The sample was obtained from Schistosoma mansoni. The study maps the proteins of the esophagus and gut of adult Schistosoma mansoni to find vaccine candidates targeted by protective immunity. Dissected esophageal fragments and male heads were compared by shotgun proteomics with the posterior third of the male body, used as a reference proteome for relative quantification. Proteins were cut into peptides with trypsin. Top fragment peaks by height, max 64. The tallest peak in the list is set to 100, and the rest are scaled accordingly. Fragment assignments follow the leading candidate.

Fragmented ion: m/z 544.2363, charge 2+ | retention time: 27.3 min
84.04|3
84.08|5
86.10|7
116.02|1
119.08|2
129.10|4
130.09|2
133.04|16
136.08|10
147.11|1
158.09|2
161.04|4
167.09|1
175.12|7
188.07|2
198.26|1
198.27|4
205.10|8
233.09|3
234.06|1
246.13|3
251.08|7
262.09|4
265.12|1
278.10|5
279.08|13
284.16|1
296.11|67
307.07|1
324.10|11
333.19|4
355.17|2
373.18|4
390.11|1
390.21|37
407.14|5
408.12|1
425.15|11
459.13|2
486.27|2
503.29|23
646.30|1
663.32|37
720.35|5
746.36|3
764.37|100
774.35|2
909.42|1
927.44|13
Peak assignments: imm L/I (86.10); a1+ (133.04); imm Y (136.08); y1-NH3+ (158.09); y1+ (175.12); internal TC(+57.02) (262.09); internal YT (265.12); a2+ (296.11); b2+ (324.10); y3+ (333.19); y4-NH3+ (373.18); y4+ (390.21); b3-H2O+ (407.14); b3+ (425.15); y5-NH3+ (486.27); y5+ (503.29); y6-NH3+ (646.30); y6+ (663.32); y7-H2O+ (746.36); y7+ (764.37); y8-H2O+ (909.42); y8+ (927.44)
Call: C(+57.02)YTC(+57.02)IGGTR (high)
Modifications: carbamidomethylation on C1 and carbamidomethylation on C4; Monoisotopic mass: 1086.4587 Da; Mass error: -0.6 ppm; Backbone bonds with an ion: 7 of 8; Organism: Schistosoma mansoni; Stretches of unproven order: G7-T8